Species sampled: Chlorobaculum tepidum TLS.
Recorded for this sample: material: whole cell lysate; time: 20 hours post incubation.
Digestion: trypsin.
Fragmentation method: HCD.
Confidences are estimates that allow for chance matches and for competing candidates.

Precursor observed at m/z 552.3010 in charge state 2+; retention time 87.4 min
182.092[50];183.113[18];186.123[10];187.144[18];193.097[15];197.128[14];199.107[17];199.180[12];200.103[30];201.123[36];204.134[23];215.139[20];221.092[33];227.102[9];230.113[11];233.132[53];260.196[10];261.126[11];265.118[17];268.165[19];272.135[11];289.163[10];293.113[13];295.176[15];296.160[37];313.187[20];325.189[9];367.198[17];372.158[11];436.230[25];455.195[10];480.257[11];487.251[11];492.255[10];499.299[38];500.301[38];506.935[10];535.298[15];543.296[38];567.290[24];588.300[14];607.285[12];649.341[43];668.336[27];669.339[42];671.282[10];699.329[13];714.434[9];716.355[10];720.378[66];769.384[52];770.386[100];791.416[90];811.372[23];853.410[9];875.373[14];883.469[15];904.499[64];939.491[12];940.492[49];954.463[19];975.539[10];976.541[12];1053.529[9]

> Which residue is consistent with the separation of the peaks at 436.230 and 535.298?
A difference of 99.068 is observed; it matches valine (V), residue mass 99.068.

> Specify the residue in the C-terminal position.
Arginine, symbol R.

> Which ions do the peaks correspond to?
289.16 (y2); 436.23 (y3); 535.30 (y4); 649.34 (y5); 720.38 (y6); 791.42 (y7); 904.50 (y8); 975.54 (y9); 200.10 (b2); 313.19 (b3); 272.14 (y2-NH3); 182.09 (b2-H2O); 295.18 (b3-H2O); 296.16 (b3-NH3); 367.20 (b4-NH3); 543.30 (precursor-H2O 2+); 976.54 (y9 iso1)

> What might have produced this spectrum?
QAIAANVFNR, 99%
Another precursor seems to contribute: M(+15.99)LGATLVTHQTGPEGK [z=3] - 204.13 (y2); 261.13 (b2); 487.25 (y5); 588.30 (y6); 716.36 (y7); 853.41 (y8); 940.49 (b9); 954.46 (y9); 1053.53 (y10)